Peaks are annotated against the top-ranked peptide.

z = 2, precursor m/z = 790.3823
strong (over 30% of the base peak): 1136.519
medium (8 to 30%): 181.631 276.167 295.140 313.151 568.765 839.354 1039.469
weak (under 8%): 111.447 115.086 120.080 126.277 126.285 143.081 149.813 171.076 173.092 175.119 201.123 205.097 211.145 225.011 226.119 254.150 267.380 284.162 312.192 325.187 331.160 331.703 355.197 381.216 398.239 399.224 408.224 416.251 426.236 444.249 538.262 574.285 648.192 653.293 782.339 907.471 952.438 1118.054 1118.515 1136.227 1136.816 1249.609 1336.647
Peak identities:
115.086	a2
120.080	Imm-F
143.081	b2
173.092	internal AT
175.119	y1
201.123	internal SL
211.145	internal LP
226.119	b3-H2O
276.167	y2
313.151	b4-H2O
331.160	b4
355.197	internal PSIG
399.224	internal TSLP
416.251	a5
426.236	b5-H2O
444.249	b5
538.262	y4
568.765	y10 2+
653.293	y5
782.339	y6
839.354	y7
952.438	y8
1039.469	y9
1118.515	y10-H2O
1136.519	y10
1249.609	y11
1336.647	y12
Top candidate: AATSLPSIGEDFDTR
Confidence in the match: secure, 99%
Lower-ranked matches: none in contention
Elemental formula: C67H106N18O26
Calculated monoisotopic mass: 1578.7526 Da
Share of listed intensity explained: 74%
Backbone bonds with an ion: 12 of 14
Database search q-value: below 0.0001
Measured neutral mass: 1578.750 Da
Residues whose order the peaks leave open: F12-D13

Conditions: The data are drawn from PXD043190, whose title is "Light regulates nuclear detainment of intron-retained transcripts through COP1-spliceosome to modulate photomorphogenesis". Sample origin: Arabidopsis thaliana. Sample conditions: genotype: DCS1 overexpression (YFP tag); treatment: immunoprecipitation bait DCS1 (YFP tag). The peptides result from digestion with trypsin. Instrument used: Orbitrap Fusion. Fragmentation used: HCD.